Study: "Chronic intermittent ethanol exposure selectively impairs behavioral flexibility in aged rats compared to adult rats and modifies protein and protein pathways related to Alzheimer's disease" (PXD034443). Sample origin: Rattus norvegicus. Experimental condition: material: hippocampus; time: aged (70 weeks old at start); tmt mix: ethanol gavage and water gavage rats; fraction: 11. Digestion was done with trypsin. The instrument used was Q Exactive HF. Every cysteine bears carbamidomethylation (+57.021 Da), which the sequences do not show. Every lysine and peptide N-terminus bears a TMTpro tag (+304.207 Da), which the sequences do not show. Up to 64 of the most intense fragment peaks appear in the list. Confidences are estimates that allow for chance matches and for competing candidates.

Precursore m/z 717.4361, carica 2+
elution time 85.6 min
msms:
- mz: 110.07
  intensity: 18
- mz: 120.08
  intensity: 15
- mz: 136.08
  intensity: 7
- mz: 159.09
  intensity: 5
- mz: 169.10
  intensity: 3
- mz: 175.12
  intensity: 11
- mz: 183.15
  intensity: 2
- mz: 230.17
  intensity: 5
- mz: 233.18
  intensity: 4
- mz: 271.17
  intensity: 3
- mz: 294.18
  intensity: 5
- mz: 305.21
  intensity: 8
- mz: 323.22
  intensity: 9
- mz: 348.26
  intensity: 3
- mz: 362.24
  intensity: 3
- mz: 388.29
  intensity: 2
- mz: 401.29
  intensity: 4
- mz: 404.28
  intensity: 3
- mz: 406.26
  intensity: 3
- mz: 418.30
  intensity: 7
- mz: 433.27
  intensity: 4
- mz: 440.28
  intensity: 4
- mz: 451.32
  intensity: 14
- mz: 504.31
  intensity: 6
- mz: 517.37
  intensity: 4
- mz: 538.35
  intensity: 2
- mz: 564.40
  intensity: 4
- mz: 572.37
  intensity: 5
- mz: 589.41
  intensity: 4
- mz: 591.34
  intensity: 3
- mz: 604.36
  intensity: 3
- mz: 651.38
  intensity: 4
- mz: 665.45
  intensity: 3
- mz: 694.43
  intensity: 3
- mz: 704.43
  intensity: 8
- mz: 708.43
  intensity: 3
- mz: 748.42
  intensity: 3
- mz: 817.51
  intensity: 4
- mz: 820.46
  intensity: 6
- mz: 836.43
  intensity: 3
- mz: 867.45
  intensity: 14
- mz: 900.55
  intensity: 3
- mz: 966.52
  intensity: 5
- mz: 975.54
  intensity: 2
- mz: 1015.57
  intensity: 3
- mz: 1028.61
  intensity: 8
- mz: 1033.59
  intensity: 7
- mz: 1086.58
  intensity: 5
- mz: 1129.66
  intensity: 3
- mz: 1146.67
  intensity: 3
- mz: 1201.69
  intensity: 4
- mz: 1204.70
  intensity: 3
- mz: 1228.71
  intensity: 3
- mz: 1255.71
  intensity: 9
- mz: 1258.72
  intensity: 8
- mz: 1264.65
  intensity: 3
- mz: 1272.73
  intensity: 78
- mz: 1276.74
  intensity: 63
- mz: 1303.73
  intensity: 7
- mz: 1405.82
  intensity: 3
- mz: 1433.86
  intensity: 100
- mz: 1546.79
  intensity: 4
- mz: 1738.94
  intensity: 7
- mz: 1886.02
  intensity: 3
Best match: TQGLLSEILR
Probability correct: 90%
Formula: C57[13C]7H113N15[15N]2O19; Calculated mass: 1432.8574 Da; Precursor mass error: +0.2 ppm; Intensity explained: 31%; Bond coverage: 8 of 9; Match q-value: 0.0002; Observed mass: 1432.858 Da
Annotated peaks:
| m/z | ion |
|---|---|
| 175.12 | y1 |
| 271.17 | y2-NH3 |
| 305.21 | whole tag |
| 401.29 | y3 |
| 406.26 | b1 |
| 591.34 | b3 |
| 704.43 | b4 |
| 708.43 | precursor-H2O²⁺ |
| 817.51 | b5 |
| 900.55 | y8 |
| 1015.57 | b7-H2O |
| 1028.61 | y9 |
| 1033.59 | b7 |
| 1146.67 | b8 |
| 1433.86 | precursor |